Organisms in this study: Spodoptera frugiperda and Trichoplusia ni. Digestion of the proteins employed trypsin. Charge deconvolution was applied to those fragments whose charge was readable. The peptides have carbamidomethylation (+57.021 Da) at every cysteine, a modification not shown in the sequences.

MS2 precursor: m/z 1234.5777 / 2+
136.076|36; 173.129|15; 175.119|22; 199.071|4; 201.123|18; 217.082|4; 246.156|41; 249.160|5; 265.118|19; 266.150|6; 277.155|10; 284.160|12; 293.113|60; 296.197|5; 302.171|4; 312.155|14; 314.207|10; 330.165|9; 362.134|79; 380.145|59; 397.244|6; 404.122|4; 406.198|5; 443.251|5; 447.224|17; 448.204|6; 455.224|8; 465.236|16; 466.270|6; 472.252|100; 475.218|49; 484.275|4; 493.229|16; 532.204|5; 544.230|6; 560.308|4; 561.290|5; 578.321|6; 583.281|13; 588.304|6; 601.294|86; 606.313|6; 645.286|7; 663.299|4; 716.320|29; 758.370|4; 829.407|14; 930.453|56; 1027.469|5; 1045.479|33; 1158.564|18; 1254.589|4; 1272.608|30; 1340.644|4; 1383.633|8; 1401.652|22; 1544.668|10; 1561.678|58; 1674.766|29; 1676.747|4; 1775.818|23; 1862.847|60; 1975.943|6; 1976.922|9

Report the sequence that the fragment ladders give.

The precursor at m/z 1234.5777, charge 2+, has a neutral mass of 2467.141 Da.

y ladder as read from the C-terminus, with water plus a proton (19.018) as the base:
y1 175.119: +156.101 = R
y2 246.156: +71.037 = A
y4 472.252: +226.096 = possibly E + P
y5 601.294: +129.042 = E
y6 716.320: +115.026 = D
y7 829.407: +113.087 = L/I
y8 930.453: +101.046 = T
y9 1045.479: +115.026 = D
y10 1158.564: +113.085 = L/I
y11 1272.608: +114.044 = N
y12 1401.652: +129.044 = E
y13 1561.678: +160.026 = C(+57.02)
y14 1674.766: +113.088 = L/I
y15 1775.818: +101.052 = T
y16 1862.847: +87.029 = S
y17 1975.943: +113.096 = L/I
Last y ion to whole peptide (MH+): 492.21 = an unassigned stretch

b series, read from the N-terminus, starting from a proton (1.007):
b2 293.113: +292.106 = possibly E + Y
b3 380.145: +87.032 = S
b4 493.229: +113.084 = L/I
b5 606.313: +113.084 = L/I

Combined: [292.106]SLLSTLCENLDTLDE[226.096]AR. These steps give only the mass of each gap. Mass does not tell L from I, so L stands for either.

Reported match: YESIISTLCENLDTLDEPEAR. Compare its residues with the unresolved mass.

The gap of 292.106 is YE, calculated 292.106.
The gap of 226.096 is PE, calculated 226.095.
Its calculated mass is 2467.142 Da, and the precursor gives 2467.141.

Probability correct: 0.99
Annotation: 175.119 = y_1, 246.156 = y_2, 472.252 = y_4, 601.294 = y_5, 716.320 = y_6, 829.407 = y_7, 930.453 = y_8, 1045.479 = y_9, 1158.564 = y_10, 1272.608 = y_11, 1401.652 = y_12, 1561.678 = y_13, 1674.766 = y_14, 1775.818 = y_15, 1862.847 = y_16, 1975.943 = y_17, 293.113 = b_2, 380.145 = b_3, 493.229 = b_4, 606.313 = b_5, 455.224 = y_4-NH3, 583.281 = y_5-H2O, 1027.469 = y_9-H2O, 1254.589 = y_11-H2O, 1383.633 = y_12-H2O, 362.134 = b_3-H2O, 475.218 = b_4-H2O, 588.304 = b_5-H2O, 265.118 = a_2, 465.236 = a_4, 578.321 = a_5, 173.129 = internal-SI-CO, 199.071 = internal-ES-H2O, 201.123 = internal-SI, 217.082 = internal-ES, 284.160 = internal-IST-H2O, 296.197 = internal-SII-H2O, 302.171 = internal-IST, 312.155 = internal-ESI-H2O, 314.207 = internal-SII, 330.165 = internal-ESI, 404.122 = internal-CEN, 443.251 = internal-ESII, 136.076 = Y immonium